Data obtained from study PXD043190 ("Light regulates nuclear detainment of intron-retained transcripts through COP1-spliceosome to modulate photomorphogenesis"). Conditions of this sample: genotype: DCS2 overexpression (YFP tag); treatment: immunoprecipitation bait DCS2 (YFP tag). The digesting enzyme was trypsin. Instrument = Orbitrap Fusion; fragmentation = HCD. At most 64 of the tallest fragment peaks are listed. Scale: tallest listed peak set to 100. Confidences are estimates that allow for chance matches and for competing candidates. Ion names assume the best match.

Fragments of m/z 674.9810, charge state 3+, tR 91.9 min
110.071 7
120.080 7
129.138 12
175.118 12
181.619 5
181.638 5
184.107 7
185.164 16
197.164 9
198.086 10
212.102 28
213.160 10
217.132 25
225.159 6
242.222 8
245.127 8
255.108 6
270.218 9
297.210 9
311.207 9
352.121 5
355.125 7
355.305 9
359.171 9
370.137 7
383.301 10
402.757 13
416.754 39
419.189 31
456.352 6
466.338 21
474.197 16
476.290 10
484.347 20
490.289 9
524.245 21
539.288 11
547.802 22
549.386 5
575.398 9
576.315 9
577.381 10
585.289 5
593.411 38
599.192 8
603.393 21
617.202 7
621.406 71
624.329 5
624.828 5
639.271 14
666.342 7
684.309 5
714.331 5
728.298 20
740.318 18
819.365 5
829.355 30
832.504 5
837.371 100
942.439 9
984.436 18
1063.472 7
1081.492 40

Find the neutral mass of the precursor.
A neutral mass of 2021.921 Da follows from (m/z − 1.00728) × 3.

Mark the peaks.
imm. F 120.080, y1 175.118, a2 185.164, b2 213.160, y7^2+ 419.189, y4 524.245, b6 585.289, y5 639.271, b7 714.331, y6 740.318, y7-18 819.365, b8 829.355, y7 837.371, b9 942.439, y8 984.436, y9-18 1063.472, y9 1081.492

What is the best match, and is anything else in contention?
1) IVEGDAEDLPFPTDYADR (firm, 99%)

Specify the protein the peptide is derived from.
2-methyl-6-phytyl-1,4-hydroquinone methyltransferase, chloroplastic (VTE3, Q9LY74), residues 161 to 178; number of other genes with the same peptide: 1.

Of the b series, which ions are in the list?
b2, b6, b7, b8 and b9.

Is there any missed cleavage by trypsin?
No missed cleavages.